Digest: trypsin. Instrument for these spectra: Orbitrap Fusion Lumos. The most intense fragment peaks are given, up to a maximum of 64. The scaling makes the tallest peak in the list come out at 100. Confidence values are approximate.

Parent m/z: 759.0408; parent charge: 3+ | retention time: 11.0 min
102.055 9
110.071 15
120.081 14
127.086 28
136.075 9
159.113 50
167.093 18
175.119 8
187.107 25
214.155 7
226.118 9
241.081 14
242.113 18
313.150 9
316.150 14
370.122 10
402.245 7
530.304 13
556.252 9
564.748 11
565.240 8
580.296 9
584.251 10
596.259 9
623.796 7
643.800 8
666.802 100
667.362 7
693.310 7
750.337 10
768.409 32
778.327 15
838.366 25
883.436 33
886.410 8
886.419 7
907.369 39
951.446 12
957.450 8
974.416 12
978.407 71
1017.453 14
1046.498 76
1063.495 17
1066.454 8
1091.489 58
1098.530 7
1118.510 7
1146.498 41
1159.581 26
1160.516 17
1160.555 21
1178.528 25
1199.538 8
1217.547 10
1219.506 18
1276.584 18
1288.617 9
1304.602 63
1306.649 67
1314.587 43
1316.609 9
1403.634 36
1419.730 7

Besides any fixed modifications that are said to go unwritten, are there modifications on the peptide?
No, nothing to report.

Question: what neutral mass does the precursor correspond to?
2274.101 Da, from (m/z − 1.00728) × 3.

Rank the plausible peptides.
QEELNNQLFLYDTHQNLR [0.99]

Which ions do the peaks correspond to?
y1 at 175.119; y3 at 402.245; y4 at 530.304; y5 at 667.362; y6 at 768.409; y7 at 883.436; y8 at 1046.498; y9 at 1159.581; y9(2+) at 580.296; y10 at 1306.649; y11 at 1419.730; b2-NH3 at 241.081; b3-NH3 at 370.122; b7-H2O at 838.366; b8-H2O at 951.446; immonium E at 102.055; immonium H at 110.071; immonium F at 120.081; immonium Y at 136.075